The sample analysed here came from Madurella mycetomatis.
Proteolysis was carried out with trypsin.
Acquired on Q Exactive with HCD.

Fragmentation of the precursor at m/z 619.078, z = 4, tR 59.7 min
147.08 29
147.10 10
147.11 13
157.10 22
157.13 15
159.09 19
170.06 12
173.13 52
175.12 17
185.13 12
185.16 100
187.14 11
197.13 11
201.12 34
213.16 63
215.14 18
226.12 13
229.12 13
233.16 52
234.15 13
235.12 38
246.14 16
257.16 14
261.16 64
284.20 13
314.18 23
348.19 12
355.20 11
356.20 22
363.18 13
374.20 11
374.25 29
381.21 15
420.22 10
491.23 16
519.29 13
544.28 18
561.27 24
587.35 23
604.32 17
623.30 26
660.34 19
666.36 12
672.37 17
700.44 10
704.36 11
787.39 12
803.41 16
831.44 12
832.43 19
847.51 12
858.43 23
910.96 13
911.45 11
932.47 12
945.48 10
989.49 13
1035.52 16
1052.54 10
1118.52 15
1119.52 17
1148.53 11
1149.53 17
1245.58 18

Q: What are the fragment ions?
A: [(147.11, "y1+ +K"), (234.15, "y2+ +S"), (381.21, "y3+ +F"), (544.28, "y4+ +Y"), (672.37, "y5+ +K"), (787.39, "y6+ +D"), (858.43, "y7+ +A"), (1118.52, "y9+ +EM"), (910.96, "y15++"), (213.16, "b2+ +VL"), (185.16, "a2+"), (363.18, "internal-PHQ"), (491.23, "internal-PHQQ"), (604.32, "internal-PHQQL"), (1119.52, "y9+ isotope")]

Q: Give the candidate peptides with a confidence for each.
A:
1) VLVGAGGVPHQQLVEMADKYFSK (confidence 99%)

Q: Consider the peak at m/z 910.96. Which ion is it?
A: m/z 910.96 = y15++; the last 15 residues (PHQQLVEMADKYFSK), charge 2+.

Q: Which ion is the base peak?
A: What appears at m/z 185.16 is a2+, namely the first 2 residues (VL), charge 1+, minus CO.

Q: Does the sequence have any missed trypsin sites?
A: Missed cleavages: 1; C-terminal to K19.